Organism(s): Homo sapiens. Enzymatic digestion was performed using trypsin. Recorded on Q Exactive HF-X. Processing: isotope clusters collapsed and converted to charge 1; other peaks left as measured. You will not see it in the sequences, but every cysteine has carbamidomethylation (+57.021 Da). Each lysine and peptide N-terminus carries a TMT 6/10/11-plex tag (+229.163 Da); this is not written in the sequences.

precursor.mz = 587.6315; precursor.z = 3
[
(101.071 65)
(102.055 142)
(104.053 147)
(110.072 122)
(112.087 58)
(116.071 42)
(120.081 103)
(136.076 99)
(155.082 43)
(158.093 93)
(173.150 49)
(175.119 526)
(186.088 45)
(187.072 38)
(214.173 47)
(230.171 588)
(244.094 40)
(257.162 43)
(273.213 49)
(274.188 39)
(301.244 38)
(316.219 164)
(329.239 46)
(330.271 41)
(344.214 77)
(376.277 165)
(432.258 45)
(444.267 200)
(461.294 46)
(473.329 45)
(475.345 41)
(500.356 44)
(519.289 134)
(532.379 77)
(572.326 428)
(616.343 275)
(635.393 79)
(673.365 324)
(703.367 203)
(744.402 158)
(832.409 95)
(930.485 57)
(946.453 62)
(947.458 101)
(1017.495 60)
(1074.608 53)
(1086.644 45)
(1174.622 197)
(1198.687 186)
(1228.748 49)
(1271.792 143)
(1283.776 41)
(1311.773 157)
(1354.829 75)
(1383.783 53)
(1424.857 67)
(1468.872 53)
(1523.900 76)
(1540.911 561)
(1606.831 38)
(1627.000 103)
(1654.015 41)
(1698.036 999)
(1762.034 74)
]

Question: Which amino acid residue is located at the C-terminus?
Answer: Arginine, i.e. R.

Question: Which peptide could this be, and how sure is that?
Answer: VDQMEGGAAGPSASVR (0.99)

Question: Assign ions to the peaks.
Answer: 230.17 is cleaved tag; 175.12 is y_1; 572.33 is b_3; 673.37 is y_7; 616.34 is y_6; 703.37 is b_4; 444.27 is b_2; 744.40 is y_8; 104.05 is imm. M; 102.06 is imm. E; 519.29 is y_5; 832.41 is b_5; 158.09 is y_1-NH3; 101.07 is imm. Q; 946.45 is b_7; 1017.50 is b_8; 112.09 is imm. R-NH3; 329.24 is b_1; 432.26 is y_4; 186.09 is internal GGA; 257.16 is y_2-NH3; 244.09 is internal EGG; 274.19 is y_2; 301.24 is a_1

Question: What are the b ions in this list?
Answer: b1, b2, b3, b4, b5, b7 and b8.